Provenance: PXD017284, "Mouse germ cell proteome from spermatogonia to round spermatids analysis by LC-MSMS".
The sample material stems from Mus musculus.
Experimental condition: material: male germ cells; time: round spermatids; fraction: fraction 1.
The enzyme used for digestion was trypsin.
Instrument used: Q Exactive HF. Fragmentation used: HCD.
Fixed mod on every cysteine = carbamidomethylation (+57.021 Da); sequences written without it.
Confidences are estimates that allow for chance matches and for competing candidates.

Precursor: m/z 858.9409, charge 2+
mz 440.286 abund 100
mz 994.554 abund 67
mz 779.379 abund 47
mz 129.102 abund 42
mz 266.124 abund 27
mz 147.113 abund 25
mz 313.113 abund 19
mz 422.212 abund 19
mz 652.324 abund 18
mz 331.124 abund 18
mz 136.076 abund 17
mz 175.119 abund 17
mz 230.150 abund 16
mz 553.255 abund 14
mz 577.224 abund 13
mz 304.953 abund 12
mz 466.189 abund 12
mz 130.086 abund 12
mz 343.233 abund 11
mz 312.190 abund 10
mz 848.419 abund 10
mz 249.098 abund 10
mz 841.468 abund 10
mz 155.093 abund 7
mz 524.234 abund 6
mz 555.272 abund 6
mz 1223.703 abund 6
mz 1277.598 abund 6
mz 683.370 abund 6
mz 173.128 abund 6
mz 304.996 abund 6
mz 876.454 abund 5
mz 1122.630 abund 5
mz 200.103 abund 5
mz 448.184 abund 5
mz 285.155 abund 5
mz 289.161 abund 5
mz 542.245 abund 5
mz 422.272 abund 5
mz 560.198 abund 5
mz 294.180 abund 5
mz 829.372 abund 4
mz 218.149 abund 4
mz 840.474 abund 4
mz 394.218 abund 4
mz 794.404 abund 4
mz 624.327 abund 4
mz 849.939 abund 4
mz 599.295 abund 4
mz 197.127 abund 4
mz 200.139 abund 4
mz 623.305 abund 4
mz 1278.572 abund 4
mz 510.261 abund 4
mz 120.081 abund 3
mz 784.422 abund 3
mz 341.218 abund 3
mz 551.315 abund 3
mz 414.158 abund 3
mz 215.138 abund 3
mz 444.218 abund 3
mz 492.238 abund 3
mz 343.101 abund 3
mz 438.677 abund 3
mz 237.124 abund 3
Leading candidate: ESNYTKPGGTLEPPVK
How sure: 0.99
Other contenders: n/a
Formula: C76H121N19O26
Calculated monoisotopic mass: 1715.8730 Da
Intensity explained: 54%
Backbone bonds with an ion: 7 of 15
Organism: Mus musculus
Order taken from the database: E1-N3, T5-K6, P7-G8, G9-E12, P14-V15
Assigned peaks: [(440.286, "y4"), (994.554, "y10"), (129.102, "y1-H2O"), (147.113, "y1"), (313.113, "b3-H2O"), (331.124, "b3"), (136.076, "imm Y"), (230.150, "internal TK"), (577.224, "b5-H2O"), (466.189, "internal SNYT"), (130.086, "y1-NH3"), (343.233, "y3"), (1223.703, "y12"), (1277.598, "b12"), (422.272, "y4-H2O"), (294.180, "internal PPV"), (840.474, "y8"), (849.939, "p-H2O²⁺"), (197.127, "internal PV"), (551.315, "y5-H2O"), (215.138, "internal TL")]